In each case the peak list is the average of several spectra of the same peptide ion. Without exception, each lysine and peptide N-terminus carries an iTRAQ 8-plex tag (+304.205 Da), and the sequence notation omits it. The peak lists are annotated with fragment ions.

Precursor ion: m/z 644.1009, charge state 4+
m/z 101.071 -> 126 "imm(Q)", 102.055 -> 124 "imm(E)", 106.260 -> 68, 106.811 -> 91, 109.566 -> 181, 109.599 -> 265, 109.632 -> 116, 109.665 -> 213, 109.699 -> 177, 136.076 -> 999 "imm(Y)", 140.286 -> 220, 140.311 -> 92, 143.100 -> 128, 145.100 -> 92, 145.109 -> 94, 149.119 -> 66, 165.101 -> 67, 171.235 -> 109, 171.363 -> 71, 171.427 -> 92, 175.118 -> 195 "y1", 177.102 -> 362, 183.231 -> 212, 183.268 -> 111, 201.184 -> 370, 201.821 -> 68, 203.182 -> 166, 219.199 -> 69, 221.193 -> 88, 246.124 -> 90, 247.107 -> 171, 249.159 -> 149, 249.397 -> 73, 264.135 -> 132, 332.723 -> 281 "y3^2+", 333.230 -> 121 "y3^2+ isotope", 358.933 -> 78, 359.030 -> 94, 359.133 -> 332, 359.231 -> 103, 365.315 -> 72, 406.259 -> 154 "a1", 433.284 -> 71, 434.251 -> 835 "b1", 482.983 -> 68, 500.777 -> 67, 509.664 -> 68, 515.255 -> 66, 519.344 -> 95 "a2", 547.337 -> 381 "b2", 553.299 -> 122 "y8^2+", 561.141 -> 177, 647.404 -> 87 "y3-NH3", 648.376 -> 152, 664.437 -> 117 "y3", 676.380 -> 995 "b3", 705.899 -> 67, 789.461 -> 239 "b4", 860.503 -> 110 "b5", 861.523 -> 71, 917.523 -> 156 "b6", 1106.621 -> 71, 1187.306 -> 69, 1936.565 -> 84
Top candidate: ELELAGFQYLGGPDDGKR [0.99]
Modifications: only the fixed ones; Molecular formula: C101[13C]14H181N29[15N]2O35; Share of listed intensity explained: 46%; Order taken from the database: F7-L10, G11-D15, G16-K17

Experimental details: Species of origin: Arabidopsis thaliana. MS2 fragmentation method: HCD.